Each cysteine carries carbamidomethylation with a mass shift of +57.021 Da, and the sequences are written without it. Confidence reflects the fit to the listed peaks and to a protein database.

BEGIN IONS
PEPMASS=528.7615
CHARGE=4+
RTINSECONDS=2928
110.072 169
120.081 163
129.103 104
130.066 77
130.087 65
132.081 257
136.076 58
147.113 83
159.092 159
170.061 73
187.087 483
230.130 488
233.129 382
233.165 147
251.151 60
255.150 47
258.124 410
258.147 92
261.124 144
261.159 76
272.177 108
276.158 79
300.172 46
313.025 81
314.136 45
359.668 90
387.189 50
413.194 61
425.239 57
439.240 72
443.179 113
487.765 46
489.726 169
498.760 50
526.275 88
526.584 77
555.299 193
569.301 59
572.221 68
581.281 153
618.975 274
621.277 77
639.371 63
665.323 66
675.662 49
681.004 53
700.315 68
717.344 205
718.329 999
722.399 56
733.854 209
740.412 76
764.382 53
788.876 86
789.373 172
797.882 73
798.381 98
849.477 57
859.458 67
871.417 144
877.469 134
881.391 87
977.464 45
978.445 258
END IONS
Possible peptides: {"AWLFQHLTHPYPSEEQ(deam)K": "very high, 99%"}
Mods: deamidation on Q16
Calculated monoisotopic mass: 2111.0112 Da
Measured neutral mass: 2111.017 Da
Order not fixed by the main ion series: L7-H9, S13-E15
Assigned peaks: y6 at 718.329 | a2 at 230.130 | b2 at 258.124 | int. PY-CO at 233.129 | y15^3+ at 618.975 | y8 at 978.445 | y12^2+ at 733.854 | y13-NH3^2+ at 789.373 | immonium H at 110.072 | y8^2+ at 489.726 | immonium F at 120.081 | immonium W at 159.092 | y14^3+ at 581.281 | int. LF-CO at 233.165 | int. PY at 261.124 | y14^2+ at 871.417 | int. PSEE at 443.179 | int. WL-CO at 272.177 | y1-H2O at 129.103 | y13^2+ 13C at 798.381 | y2-H2O at 258.147 | y6^2+ at 359.668 | y7 at 881.391 | y13-H2O^2+ at 788.876 | y1 at 147.113 | y2 at 276.158 | y5 at 621.277 | int. LF at 261.159 | y13^2+ at 797.882 | y6-H2O at 700.315 | int. PSEEQ(deam) at 572.221 | y11^2+ at 665.323 | y1-NH3 at 130.087 | int. FQH at 413.194 | int. HL at 251.151 | immonium Y at 136.076 | y16^3+ at 681.004 | y3-H2O at 387.189 | int. WL at 300.172 | int. PSE at 314.136

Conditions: Sample origin: Homo sapiens. Peptides were generated by digestion with trypsin. The fragments were produced by HCD.